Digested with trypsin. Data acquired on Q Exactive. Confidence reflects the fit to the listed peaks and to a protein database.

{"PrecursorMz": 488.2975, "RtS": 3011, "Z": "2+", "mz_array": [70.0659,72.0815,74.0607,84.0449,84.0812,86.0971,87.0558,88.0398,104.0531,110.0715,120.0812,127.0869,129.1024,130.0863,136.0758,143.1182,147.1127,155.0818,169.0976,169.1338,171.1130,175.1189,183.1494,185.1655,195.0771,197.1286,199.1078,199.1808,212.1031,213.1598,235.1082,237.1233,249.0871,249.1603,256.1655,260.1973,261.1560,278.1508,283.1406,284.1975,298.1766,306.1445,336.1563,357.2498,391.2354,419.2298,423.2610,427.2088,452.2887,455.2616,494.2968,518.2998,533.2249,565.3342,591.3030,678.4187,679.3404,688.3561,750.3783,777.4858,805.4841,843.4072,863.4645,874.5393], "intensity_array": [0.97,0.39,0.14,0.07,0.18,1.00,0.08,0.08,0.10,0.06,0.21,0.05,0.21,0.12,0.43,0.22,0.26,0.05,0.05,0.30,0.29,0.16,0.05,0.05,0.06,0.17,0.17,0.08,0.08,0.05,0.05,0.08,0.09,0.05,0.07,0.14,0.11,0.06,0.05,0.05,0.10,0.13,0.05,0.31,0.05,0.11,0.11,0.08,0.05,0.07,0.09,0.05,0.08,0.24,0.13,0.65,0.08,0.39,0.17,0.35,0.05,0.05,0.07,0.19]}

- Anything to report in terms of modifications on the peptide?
  No modifications to list.

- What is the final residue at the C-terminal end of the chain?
  K (lysine).

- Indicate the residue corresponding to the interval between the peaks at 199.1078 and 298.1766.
  The separation is 99.0688, consistent with valine (V) at residue mass 99.0684.

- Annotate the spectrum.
  147.1127 = y1 +K, 260.1973 = y2 +L, 423.2610 = y3 +Y, 494.2968 = y4 +A, 565.3342 = y5 +A, 678.4187 = y6 +L, 777.4858 = y7 +V, 874.5393 = y8 +P, 199.1078 = b2 +TP, 298.1766 = b3 +V, 129.1024 = y1-H2O, 130.0863 = y1-NH3, 74.0607 = a1, 171.1130 = a2, 169.1338 = internal-PV-CO, 185.1655 = internal-VL-CO, 197.1286 = internal-PV, 213.1598 = internal-VL, 235.1082 = internal-AY, 256.1655 = internal-LAA, 284.1975 = internal-VLA, 306.1445 = internal-AAY, 419.2298 = internal-LAAY, 452.2887 = internal-PVLAA, 70.0659 = imm(P), 72.0815 = imm(V), 84.0812 = imm(K-NH3), 86.0971 = imm(L/I), 136.0758 = imm(Y)

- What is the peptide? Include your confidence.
  TPVLAAYLK (high, 99%)

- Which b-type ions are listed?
  b2 and b3.